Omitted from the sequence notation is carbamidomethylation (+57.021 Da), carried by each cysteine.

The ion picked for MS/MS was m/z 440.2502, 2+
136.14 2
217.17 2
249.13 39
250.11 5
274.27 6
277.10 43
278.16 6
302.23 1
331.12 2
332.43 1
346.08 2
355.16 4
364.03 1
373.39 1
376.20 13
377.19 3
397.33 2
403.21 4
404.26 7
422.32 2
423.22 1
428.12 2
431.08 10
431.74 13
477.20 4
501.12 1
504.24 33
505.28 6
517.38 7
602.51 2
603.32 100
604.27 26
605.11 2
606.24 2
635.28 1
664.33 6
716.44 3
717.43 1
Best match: YLVTEVR
Probability: 99%
Formula: C40H66N10O12; Theoretical neutral mass: 878.4862 Da; Order not fixed by the main ion series: V6-R7
Peaks accounted for: a2 at 249.13, y2 at 274.27, b2 at 277.10, b3 at 376.20, b3 13C at 377.19, y3 at 403.21, precursor-H2O++ at 431.08, b4 at 477.20, y4 at 504.24, y4 13C at 505.28, y5 at 603.32, y5 13C at 604.27, b5 at 606.24, y6 at 716.44, y6 13C at 717.43

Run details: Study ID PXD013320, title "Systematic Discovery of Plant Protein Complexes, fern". Species of origin: Ceratopteris richardii. Sample details: run type: fraction series; material: frond extract; extract: native extract, size exclusion chromatography. enzyme=trypsin. Spectrometer: Orbitrap Fusion. Fragment m/z values are accurate only to about 0.5.